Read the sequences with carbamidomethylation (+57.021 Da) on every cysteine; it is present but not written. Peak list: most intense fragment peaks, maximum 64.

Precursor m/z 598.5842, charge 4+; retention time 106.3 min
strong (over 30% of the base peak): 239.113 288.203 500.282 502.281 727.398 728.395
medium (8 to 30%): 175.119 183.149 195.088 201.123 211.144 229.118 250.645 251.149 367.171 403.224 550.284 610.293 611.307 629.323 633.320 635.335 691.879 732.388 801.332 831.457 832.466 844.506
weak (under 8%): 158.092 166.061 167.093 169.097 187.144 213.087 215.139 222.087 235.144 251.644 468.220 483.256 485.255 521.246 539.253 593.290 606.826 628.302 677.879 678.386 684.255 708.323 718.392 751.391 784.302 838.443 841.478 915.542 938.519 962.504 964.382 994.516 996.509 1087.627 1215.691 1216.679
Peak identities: 175.12 y1; 288.20 y2; 403.22 y3; 500.28 y4; 250.65 y4(2+); 629.32 y5; 728.40 y6; 841.48 y7; 239.11 b2; 367.17 b3; 468.22 b4; 539.25 b5; 610.29 b6; 962.50 b10; 550.28 b11(2+); 606.83 b12(2+); 635.34 b13(2+); 691.88 b14(2+); 727.40 b15(2+); 832.47 b17(2+); 158.09 y1-NH3; 483.26 y4-NH3; 611.31 y5-H2O; 521.25 b5-H2O; 718.39 b15-H2O(2+); 169.10 int AP; 183.15 int PL-CO; 201.12 int VE-CO; 211.14 int PL; 213.09 int PD; 229.12 int VE; 251.15 int HL
Peptide: THQTAAPLAAHLGLAPLVEPDLR, 99%
Modified residues: none
Formula: C107H175N31O31
Theoretical neutral mass: 2390.3070 Da
Precursor error: +0.3 ppm
Intensity explained: 70%
Bonds covered: 18 of 22
Protein match: Phosphoglycerate mutase family protein (SPO1970, Q5LS00)
Protein positions: 78-100
Species: Ruegeria pomeroyi
Order not shown by the fragments: T1-H2, P7-A10

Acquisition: Organisms in this study: Alteromonas macleodii and Ruegeria pomeroyi DSS-3. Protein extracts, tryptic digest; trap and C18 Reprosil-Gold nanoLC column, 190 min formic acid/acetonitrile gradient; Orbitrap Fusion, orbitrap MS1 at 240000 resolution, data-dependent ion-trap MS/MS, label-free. Sample conditions: strain: DSS-3; material: cells; medium: acetate. The proteins were cleaved with trypsin. The data come from Orbitrap Fusion.